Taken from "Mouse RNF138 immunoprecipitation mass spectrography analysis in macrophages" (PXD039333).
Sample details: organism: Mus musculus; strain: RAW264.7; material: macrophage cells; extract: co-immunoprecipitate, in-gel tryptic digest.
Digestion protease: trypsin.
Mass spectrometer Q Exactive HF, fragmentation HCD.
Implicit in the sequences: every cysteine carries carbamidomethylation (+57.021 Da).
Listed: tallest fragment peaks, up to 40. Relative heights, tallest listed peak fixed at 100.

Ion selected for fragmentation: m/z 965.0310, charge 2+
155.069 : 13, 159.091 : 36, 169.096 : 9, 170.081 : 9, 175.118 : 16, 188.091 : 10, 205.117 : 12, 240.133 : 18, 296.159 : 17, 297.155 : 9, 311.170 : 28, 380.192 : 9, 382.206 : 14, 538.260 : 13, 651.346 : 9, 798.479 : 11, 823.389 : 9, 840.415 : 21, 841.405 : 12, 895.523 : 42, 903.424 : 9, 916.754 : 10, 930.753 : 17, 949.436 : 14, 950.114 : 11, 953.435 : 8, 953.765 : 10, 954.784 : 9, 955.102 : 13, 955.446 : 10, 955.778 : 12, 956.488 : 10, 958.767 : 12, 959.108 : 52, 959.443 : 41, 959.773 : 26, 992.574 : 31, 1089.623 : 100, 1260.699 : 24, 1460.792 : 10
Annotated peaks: y7 at 798.48; y8 +P at 895.52; y9 +P at 992.57; y10 +P at 1089.62; y12 +GN at 1260.70; y14 +SL at 1460.79; b2 +AP at 169.10; b3 +A at 240.13; b4 +A at 311.17; b5 +A at 382.21; b10 at 840.42; b7-H2O at 538.26; b8-H2O at 651.35; b10-NH3 at 823.39; b10 isotope at 841.41
Shortlist:
1. APAAASSLGNPPPPPSELKK - 90%
Molecular formula: C86H141N23O27
Calculated mass: 1928.0367 Da
Error: +5.6 ppm
Cleavage: one end was not made by the enzyme
Residues the ladder does not order: A1-P2, S7-L8, G9-N10, P14-K20